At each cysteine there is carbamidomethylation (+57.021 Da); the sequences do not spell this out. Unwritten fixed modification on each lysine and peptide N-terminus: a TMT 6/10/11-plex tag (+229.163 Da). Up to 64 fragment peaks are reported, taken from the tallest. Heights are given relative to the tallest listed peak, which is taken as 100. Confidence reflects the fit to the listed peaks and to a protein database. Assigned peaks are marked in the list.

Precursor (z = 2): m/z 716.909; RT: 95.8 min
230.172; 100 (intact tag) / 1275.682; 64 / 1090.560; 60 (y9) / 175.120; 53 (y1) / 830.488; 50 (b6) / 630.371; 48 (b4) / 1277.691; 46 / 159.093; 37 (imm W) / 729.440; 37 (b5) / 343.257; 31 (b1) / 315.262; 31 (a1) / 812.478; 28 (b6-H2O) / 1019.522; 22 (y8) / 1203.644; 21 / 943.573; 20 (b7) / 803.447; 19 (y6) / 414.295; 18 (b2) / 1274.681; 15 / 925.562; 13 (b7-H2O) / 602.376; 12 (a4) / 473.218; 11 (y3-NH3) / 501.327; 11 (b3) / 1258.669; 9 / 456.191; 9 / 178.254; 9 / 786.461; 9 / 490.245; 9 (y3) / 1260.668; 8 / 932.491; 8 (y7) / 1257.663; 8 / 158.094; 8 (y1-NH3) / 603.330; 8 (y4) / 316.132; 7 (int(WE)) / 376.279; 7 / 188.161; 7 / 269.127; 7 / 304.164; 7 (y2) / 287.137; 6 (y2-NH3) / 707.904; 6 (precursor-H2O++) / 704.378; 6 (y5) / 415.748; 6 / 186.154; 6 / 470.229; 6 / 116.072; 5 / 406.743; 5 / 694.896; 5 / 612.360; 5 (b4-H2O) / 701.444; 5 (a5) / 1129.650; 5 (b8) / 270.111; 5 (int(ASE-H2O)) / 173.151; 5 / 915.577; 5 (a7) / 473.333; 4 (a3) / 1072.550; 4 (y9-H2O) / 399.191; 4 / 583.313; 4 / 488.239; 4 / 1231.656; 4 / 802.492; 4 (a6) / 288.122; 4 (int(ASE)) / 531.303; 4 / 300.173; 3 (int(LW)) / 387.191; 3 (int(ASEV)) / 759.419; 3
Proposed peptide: IASEVTLWER [0.50] or LASEVTIWER [0.50]
The sequence fits with Ile and with Leu.
Precursor neutral mass: 1431.803 Da

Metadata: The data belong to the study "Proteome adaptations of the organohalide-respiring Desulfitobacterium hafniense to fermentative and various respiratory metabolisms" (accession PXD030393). Origin (species): Desulfitobacterium hafniense DCB-2. Sample details: strain: DCB-2; material: cells; extract: OFF-Gel peptide fraction; fraction: 02. The protease here was trypsin. Data were collected with HCD fragmentation on Orbitrap Fusion Lumos.